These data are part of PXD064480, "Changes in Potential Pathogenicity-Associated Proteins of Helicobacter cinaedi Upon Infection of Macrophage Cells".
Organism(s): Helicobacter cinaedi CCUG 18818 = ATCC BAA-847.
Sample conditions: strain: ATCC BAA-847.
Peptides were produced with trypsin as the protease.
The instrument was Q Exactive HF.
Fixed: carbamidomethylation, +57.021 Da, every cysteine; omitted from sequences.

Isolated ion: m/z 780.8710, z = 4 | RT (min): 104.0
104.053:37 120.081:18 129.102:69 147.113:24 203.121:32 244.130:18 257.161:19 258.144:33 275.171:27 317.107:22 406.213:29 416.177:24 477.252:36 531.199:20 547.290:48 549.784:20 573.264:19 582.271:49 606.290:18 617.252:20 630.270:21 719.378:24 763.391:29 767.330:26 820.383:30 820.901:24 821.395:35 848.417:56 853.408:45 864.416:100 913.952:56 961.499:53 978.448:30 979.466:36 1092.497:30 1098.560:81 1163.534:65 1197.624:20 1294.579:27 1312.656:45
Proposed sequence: KDFGVGTDTGNAMVSDNVDVHIELEAMQK
Confidence: 99%
Next best: none
PTMs: none
Molecular formula: C131H210N36O48S2
Error: +0.3 ppm
Matched intensity: 86%
Source protein: YceI-like domain protein (HCBAA847_0086, A0AAI8QF86)
Residues: 155-183
Measured neutral mass: 3119.455 Da
Stretches of unproven order: K1-D2, F3-V5, G6-D8, T9-G10, N17-V18
Assigned peaks: 147.11 [y1 +K]; 275.17 [y2 +Q]; 406.21 [y3 +M]; 477.25 [y4 +A]; 606.29 [y5 +E]; 719.38 [y6 +L]; 848.42 [y7 +E]; 961.50 [y8 +I]; 1098.56 [y9 +H]; 549.78 [y9++]; 1197.62 [y10 +V]; 1312.66 [y11 +D]; 763.39 [y13++ +NV]; 820.90 [y14++ +D]; 864.42 [y15++ +S]; 913.95 [y16++ +V]; 979.47 [y17++ +M]; 244.13 [b2 +KD]; 547.29 [b5 +FGV]; 820.38 [b8 +GTD]; 978.45 [b10 +TG]; 1092.50 [b11 +N]; 1163.53 [b12 +A]; 582.27 [b12++]; 1294.58 [b13 +M]; 129.10 [y1-H2O]; 257.16 [y2-H2O]; 258.14 [y2-NH3]; 573.26 [b12-H2O++]; 317.11 [internal SDN]; 416.18 [internal VSDN]; 104.05 [imm. M]; 120.08 [imm. F]